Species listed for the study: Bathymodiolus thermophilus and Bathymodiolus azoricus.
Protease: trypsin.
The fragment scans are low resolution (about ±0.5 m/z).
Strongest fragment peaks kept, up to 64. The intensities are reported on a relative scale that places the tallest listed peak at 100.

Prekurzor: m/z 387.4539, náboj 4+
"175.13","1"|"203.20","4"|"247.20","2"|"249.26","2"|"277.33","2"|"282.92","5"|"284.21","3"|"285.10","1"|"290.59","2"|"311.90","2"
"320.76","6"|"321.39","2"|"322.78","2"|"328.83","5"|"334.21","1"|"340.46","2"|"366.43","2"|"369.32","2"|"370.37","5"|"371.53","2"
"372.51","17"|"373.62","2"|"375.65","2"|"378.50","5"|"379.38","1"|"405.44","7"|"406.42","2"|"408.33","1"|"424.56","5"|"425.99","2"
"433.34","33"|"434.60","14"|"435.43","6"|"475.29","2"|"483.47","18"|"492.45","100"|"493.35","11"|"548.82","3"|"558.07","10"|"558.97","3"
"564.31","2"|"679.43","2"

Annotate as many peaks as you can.
y2 = 284.21 | y5^2 = 320.76 | y6^2 = 378.50 | y7^2 = 434.60 | y8^2 = 492.45 | y9^2 = 558.07 | y9^3 = 372.51 | b4 = 433.34 | b5 = 564.31 | y8-H2O^2 = 483.47 | a2 = 249.26

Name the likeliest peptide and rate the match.
YIGVMDLDIKDHK
Confidence: almost certain, 99%
Also possible: none in contention